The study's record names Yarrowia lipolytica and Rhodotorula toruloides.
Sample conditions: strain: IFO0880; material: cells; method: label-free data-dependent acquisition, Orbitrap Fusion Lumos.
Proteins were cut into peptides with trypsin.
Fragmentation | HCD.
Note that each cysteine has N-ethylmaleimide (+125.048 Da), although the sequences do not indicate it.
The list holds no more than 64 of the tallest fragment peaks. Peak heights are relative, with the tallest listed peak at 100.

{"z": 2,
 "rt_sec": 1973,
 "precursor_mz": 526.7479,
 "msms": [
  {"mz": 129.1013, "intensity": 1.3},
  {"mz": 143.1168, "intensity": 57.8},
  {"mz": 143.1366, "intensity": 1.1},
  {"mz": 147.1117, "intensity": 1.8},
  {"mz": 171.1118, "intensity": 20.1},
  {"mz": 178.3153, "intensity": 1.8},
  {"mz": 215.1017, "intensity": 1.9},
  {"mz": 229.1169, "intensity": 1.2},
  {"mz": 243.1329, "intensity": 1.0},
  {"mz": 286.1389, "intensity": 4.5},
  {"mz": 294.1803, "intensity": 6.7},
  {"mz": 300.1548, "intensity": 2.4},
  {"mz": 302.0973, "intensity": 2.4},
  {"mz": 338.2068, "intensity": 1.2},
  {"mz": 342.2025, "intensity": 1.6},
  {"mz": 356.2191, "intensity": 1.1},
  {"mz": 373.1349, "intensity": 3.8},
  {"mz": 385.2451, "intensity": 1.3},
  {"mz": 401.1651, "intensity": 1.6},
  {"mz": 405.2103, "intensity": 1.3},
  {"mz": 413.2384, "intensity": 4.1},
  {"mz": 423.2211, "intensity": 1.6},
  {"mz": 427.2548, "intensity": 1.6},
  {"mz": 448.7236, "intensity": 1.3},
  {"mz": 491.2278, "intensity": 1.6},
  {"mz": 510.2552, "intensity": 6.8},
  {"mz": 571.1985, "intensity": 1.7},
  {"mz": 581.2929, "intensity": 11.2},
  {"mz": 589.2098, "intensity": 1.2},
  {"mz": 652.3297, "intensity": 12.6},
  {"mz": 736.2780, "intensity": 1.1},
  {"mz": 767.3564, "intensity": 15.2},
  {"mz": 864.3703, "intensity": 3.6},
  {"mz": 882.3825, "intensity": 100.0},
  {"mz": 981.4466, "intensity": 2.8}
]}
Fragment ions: 147.1117 y1 +K | 294.1803 y2 +F | 423.2211 y3 +E | 510.2552 y4 +S | 581.2929 y5 +A | 652.3297 y6 +A | 767.3564 y7 +D | 882.3825 y8 +D | 981.4466 y9 +V | 491.2278 y9²⁺ | 171.1118 b2 +AV | 286.1389 b3 +D | 401.1651 b4 +D | 129.1013 y1-H2O | 405.2103 y3-H2O | 864.3703 y8-H2O | 143.1168 a2 | 215.1017 int. VD | 302.0973 int. DDA | 373.1349 int. DDAA
Best candidate: AVDDAASEFK
P(correct): 0.99
Also possible: nothing close
Mods: none
Elemental formula: C45H69N11O18
Mass error: -0.9 ppm
Share of listed intensity explained: 92%
Backbone bonds with an ion: 9 of 9
Organism: Rhodotorula toruloides
Observed mass: 1051.481 Da